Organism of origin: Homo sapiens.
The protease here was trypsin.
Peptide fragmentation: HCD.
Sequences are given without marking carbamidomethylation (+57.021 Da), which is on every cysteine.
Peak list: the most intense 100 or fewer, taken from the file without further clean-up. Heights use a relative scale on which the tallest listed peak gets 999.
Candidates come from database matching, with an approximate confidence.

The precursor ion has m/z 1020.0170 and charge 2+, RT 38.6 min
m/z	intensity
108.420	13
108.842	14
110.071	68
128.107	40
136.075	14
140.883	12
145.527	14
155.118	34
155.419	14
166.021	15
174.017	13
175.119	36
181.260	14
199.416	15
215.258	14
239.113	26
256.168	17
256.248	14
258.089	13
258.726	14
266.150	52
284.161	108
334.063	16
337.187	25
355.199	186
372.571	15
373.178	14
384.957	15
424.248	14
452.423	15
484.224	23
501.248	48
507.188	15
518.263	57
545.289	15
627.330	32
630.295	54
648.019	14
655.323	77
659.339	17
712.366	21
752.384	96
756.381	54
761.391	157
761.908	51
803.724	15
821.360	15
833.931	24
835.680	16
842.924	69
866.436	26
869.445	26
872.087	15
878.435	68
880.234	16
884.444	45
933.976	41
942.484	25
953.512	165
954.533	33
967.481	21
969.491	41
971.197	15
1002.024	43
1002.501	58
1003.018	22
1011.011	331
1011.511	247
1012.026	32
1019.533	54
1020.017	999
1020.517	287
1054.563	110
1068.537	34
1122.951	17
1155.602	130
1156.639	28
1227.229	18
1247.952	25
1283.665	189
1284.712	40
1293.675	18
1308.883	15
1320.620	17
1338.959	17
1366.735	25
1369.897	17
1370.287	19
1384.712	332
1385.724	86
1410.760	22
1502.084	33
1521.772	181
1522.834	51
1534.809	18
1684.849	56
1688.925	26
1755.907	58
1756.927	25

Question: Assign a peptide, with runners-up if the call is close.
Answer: [Acetyl]-LQAYHTQTTPLIEYYR
Probability: 99%

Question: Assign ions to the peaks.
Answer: 110.07: imm(H), 128.11: a1, 136.08: imm(Y), 175.12: y1, 239.11: int HT, 256.17: a2, 266.15: b2-H2O, 284.16: b2, 337.19: b3-H2O, 355.20: b3, 484.22: y3-NH3, 501.25: y3, 518.26: b4, 627.33: a5, 630.30: y4, 655.32: b5, 752.38: y12-H2O²⁺, 756.38: b6, 761.39: y12²⁺, 842.92: y13²⁺, 869.45: y14-H2O²⁺, 878.44: y14²⁺, 942.48: y15²⁺, 953.51: y7, 1011.01: p-H2O²⁺, 1011.51: p-H2O²⁺ 13C, 1020.02: p²⁺, 1020.52: p²⁺ 13C, 1054.56: y8, 1155.60: y9, 1283.67: y10, 1384.71: y11, 1385.72: y11 13C, 1521.77: y12, 1684.85: y13

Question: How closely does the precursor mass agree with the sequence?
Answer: Theory gives m/z 1020.0153; the error is then +1.7 ppm.

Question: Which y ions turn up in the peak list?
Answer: y1, y3, y4, y7, y8, y9, y10, y11, y12, y13, y14 and y15.

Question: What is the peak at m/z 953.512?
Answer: The annotation at m/z 953.512 is y7, which stands for the last 7 residues (PLIEYYR), charge 1+.